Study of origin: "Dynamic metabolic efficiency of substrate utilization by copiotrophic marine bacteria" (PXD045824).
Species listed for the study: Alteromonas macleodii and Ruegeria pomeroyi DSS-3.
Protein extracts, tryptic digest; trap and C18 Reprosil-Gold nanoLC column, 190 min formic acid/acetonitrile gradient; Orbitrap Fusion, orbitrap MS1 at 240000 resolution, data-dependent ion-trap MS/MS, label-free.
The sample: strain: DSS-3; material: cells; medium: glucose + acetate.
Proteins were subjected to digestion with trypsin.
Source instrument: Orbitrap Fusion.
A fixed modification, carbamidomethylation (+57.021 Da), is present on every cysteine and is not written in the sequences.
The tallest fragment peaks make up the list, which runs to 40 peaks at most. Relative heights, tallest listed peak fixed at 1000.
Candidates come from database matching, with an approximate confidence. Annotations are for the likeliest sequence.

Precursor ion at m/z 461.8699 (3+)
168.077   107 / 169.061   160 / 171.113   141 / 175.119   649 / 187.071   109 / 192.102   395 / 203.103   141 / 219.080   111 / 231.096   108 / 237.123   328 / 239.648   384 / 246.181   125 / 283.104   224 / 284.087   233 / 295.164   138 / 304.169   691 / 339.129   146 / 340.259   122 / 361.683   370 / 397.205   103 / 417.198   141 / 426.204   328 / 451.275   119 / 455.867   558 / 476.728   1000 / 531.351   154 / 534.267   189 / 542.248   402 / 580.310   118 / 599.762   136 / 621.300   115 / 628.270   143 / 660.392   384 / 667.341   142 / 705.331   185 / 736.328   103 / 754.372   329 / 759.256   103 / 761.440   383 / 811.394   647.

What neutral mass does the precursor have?
Subtract 1.00728 from the m/z and multiply the result by 3: 1382.588 Da.

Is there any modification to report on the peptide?
None to report.

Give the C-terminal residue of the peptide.
It is arginine (R).

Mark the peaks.
y1	175.119
y3++	239.648
y4++	304.169
y5++	361.683
y6++	426.204
y7++	476.728
y8++	542.248
y9++	599.762
y10++	628.270
y4-H2O++	295.164
y5-NH3	705.331
y6-H2O++	417.198
b2-H2O	168.077
b2-NH3	169.061
b3-H2O	283.104
b3-NH3	284.087
b7-H2O	759.256
prec-H2O+++	455.867
TE-CO internal	203.103
TE internal	231.096

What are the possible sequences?
QGDMTEDEFRR (prob. 99%)

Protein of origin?
Replicative DNA helicase (dnaB, Q5LQ41, Ruegeria pomeroyi), residues 292 to 302.

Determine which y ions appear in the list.
y1, y3, y4, y5, y6, y7, y8, y9 and y10.

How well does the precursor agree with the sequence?
Expected m/z 461.8701; deviation -0.4 ppm.

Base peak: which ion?
The annotation at m/z 476.728 is y7++, which stands for the last 7 residues (TEDEFRR), charge 2+.